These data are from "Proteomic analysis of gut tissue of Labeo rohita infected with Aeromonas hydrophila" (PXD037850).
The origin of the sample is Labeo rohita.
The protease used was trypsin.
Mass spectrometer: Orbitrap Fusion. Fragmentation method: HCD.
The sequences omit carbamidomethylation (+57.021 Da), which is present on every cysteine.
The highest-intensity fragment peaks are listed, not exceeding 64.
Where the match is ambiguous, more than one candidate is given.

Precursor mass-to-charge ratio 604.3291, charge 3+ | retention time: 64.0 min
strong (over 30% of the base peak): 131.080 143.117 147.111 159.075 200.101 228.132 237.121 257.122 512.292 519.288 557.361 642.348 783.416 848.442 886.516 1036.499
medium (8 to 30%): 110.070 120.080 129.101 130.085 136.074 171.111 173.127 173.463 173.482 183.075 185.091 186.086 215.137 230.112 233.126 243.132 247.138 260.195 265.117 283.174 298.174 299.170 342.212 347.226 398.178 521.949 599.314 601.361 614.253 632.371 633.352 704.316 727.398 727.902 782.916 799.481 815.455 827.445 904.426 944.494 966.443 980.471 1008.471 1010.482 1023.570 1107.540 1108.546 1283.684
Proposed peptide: SAAQGIPYHSEIPISLK (prob. 0.99)
Modifications: none; Mass error: +1.6 ppm; Share of listed intensity explained: 63%; Backbone bonds with an ion: 11 of 16; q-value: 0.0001; Protein match: Spectrin beta chain, non-erythrocytic 1-like (ROHU_035131, A0A498LHV0); Organism: Labeo rohita; Measured neutral mass: 1809.965 Da; Order not shown by the fragments: S1-A2, G5-I6, P7-Y8, E11-I12, P13-I14
Assigned peaks: {"147.111": "y1", "260.195": "y2", "347.226": "y3", "557.361": "y5", "799.481": "y7", "886.516": "y8", "1023.570": "y9", "512.292": "y9(2+)", "1283.684": "y11", "642.348": "y11(2+)", "727.398": "y13(2+)", "159.075": "b2", "230.112": "b3", "129.101": "y1-H2O", "130.085": "y1-NH3", "782.916": "y14-NH3(2+)", "131.080": "a2", "143.117": "int GI-CO", "171.111": "int GI", "186.086": "int QG", "200.101": "int AQ", "215.137": "int EI-CO", "243.132": "int EI", "257.122": "int AQG", "298.174": "int PIS", "299.170": "int QGI", "398.178": "int PYH", "614.253": "int PYHSE", "110.070": "imm. H", "136.074": "imm. Y", "727.902": "y13(2+) isotope", "783.416": "y14-NH3(2+) isotope"}